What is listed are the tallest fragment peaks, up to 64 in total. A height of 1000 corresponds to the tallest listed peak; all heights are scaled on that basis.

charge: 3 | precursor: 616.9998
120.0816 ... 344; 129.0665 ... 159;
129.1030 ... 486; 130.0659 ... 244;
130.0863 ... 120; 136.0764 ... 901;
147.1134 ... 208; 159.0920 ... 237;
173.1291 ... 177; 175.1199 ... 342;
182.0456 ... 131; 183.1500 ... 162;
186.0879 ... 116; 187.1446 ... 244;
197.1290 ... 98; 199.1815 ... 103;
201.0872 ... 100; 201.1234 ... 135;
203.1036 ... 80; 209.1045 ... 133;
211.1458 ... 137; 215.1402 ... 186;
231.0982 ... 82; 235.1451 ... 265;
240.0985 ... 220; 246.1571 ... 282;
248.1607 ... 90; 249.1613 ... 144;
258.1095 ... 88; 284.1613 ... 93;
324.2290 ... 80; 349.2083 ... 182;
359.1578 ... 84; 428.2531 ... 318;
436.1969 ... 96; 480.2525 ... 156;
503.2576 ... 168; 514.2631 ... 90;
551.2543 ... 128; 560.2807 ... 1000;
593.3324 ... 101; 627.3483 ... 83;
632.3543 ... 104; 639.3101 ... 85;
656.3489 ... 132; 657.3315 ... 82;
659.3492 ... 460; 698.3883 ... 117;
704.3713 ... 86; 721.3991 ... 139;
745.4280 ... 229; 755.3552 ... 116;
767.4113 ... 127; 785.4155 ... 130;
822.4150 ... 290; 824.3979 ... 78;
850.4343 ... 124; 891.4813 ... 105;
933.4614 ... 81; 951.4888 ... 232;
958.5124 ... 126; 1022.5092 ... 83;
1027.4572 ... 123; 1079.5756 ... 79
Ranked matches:
* KQQEIASITEQLMTTK	secure, 99%
Modified residues: none
Precursor error: +6.1 ppm
Explained intensity: 26%
Protein's organism: Homo sapiens
Neutral mass: 1847.978 Da
Peaks accounted for: 147.1134 y_1, 248.1607 y_2, 349.2083 y_3, 480.2525 y_4, 593.3324 y_5, 721.3991 y_6, 850.4343 y_7, 951.4888 y_8, 514.2631 b_4, 627.3483 b_5, 698.3883 b_6, 785.4155 b_7, 129.1030 y_1-H2O, 130.0863 y_1-NH3, 704.3713 y_6-NH3, 933.4614 y_8-H2O, 659.3492 y_12-H2O++, 767.4113 b_7-H2O, 359.1578 int TEQ

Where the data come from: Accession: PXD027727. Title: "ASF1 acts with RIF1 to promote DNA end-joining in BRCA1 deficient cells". Organism of origin: Homo sapiens. Recorded for this sample: strain: HEK293T; material: cells; genotype: SFB tag knock-in at endogenous RIF1 N-terminus; treatment: bait: SFB-RIF1; extract: chromatin fraction, tandem affinity purification. The proteins underwent trypsin digestion. Instrument and fragmentation method: Q Exactive HF, HCD.